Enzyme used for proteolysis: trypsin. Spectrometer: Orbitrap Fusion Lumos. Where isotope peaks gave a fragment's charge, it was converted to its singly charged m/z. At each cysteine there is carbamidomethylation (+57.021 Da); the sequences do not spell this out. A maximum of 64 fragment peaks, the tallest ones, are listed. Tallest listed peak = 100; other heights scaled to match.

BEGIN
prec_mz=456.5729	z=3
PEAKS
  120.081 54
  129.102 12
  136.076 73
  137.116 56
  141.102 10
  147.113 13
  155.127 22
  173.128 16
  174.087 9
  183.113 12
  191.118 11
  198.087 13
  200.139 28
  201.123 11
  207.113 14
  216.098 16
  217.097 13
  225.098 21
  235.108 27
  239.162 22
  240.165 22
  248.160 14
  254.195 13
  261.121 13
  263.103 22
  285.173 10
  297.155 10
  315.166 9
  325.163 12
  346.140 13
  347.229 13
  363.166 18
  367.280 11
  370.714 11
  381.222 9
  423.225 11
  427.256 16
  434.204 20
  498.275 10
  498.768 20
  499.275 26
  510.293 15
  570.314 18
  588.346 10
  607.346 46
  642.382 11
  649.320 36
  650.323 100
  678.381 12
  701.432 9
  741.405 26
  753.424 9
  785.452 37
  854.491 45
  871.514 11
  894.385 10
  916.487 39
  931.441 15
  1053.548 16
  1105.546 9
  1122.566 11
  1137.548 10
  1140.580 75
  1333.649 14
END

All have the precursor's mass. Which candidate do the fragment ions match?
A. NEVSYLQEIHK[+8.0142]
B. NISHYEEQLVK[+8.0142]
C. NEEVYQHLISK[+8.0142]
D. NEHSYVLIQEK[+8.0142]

NISHYEEQLVK[+8.0142], labeled B. Matched b and y fragment ions: 1 for A, 8 for B, 1 for C and 1 for D.

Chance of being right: 99%
Ions assigned:
y1	155.127
y2	254.195
y3	367.280
y6	753.424
y7	916.487
y8	1053.548
y9	1140.580
b3	315.166
y1-H2O	137.116
y9-H2O	1122.566
b3-H2O	297.155
a2	200.139
imm. Y	136.076